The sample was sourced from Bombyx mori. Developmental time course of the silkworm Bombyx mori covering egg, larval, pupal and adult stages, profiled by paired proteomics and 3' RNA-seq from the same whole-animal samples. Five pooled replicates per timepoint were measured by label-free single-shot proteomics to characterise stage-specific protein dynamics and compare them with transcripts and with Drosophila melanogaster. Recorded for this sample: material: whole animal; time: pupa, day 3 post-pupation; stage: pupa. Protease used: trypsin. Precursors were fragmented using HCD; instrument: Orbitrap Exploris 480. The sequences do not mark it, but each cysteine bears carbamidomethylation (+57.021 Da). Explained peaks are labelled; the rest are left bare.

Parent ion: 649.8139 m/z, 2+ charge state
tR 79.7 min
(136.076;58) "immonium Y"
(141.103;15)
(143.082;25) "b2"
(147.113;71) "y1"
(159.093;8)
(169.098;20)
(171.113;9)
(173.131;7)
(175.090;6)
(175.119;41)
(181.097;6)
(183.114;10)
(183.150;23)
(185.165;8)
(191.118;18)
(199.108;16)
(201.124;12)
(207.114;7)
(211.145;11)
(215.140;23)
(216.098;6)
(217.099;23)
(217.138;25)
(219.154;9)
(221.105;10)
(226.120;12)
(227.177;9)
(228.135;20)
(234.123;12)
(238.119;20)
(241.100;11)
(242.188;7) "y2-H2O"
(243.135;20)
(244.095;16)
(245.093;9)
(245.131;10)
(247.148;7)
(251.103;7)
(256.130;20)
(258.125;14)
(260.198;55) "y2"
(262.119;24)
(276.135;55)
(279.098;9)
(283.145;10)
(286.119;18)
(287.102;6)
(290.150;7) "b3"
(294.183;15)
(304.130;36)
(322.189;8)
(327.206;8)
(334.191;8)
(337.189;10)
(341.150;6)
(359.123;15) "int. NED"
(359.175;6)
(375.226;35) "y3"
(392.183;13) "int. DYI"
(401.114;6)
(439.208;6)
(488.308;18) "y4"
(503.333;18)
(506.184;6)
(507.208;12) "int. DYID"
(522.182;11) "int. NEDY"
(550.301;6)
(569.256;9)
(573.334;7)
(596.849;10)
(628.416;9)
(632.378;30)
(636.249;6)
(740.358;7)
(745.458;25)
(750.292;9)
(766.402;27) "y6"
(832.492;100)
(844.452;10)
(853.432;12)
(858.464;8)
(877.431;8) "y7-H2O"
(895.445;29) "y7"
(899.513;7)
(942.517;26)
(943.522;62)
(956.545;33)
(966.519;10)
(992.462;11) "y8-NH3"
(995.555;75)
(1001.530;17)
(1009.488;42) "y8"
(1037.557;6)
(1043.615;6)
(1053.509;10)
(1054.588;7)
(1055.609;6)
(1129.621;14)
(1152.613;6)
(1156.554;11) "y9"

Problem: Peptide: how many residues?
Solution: A total of 11 residues.

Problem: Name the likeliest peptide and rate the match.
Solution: AAFNEDYIDIK
Confidence: high